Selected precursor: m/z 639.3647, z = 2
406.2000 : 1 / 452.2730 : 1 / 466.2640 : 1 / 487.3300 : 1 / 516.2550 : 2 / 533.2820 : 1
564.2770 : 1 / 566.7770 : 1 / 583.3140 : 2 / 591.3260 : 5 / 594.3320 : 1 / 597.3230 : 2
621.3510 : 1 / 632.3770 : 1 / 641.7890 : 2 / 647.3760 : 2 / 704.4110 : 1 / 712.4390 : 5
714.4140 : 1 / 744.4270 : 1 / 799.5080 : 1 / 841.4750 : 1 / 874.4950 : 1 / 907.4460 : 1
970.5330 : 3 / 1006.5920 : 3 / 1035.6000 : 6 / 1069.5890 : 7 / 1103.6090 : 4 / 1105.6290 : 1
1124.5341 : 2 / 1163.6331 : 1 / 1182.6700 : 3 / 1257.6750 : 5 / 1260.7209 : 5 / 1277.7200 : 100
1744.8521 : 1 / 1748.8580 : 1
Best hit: LEYLLLSRN[Deamidated]R
Probability correct: 40%
Annotation: 1277.7200 precursor, 1035.6000 y8, 1103.6090 b9, 516.2550 y4-NH3, 406.2000 b3, 533.2820 y4

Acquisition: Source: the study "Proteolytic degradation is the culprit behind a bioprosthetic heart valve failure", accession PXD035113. In terms of species, the sample is from Homo sapiens. The peptides come from proteins digested with trypsin. Which instrument? maXis.